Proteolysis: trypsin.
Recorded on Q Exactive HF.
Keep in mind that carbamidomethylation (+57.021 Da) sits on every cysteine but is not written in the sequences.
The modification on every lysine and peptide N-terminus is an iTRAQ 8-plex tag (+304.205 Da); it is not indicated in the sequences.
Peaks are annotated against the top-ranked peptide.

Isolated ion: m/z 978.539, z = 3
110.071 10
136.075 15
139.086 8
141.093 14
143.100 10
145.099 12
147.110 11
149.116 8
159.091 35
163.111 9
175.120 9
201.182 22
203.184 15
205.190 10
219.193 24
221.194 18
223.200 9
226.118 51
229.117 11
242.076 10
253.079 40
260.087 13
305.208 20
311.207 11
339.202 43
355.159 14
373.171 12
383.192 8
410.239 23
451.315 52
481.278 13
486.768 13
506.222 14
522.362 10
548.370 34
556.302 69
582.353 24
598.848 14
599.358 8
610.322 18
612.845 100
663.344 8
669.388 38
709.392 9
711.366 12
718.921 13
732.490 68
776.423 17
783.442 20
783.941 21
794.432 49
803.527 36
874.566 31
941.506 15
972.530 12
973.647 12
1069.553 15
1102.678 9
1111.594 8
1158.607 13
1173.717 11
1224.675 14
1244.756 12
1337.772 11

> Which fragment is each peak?
451.315 = y1, 582.353 = y2, 794.432 = y4, 941.506 = y5, 1069.553 = y7, 1111.594 = b7, 556.302 = b7++, 1224.675 = b8, 612.845 = b8++, 1337.772 = b9, 669.388 = b9++, 718.921 = b10++, 783.442 = b11++, 776.423 = y4-H2O, 972.530 = p-H2O+++, 110.071 = immonium H, 305.208 = cleaved tag, 783.941 = b11++ iso1

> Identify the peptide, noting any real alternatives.
HIVLDDNLIVEVAEGAFPDMK (very high)

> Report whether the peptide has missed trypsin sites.
No missed cleavages.

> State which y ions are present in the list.
y1, y2, y4, y5 and y7.